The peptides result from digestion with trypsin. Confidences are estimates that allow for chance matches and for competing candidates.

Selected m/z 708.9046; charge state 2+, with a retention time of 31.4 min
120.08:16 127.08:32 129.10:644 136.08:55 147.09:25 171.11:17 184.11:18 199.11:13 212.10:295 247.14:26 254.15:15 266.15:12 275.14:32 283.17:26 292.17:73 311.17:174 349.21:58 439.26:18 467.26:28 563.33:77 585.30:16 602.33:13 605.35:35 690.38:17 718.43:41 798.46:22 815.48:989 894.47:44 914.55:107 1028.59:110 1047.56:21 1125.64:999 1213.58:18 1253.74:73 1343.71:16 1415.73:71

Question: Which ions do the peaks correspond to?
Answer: [(1125.64, "y10"), (815.48, "y7"), (212.10, "int. PN"), (311.17, "int. PNV"), (1028.59, "y9"), (914.55, "y8"), (563.33, "y10^2+"), (292.17, "b2"), (1253.74, "y11"), (136.08, "immonium Y"), (718.43, "y6"), (605.35, "y5"), (275.14, "b2-17"), (798.46, "y7-17"), (184.11, "int. PN-28"), (585.30, "b5-17"), (602.33, "b5")]

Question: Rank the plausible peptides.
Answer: YKPNVPIVMVTR
Estimated probability: 0.99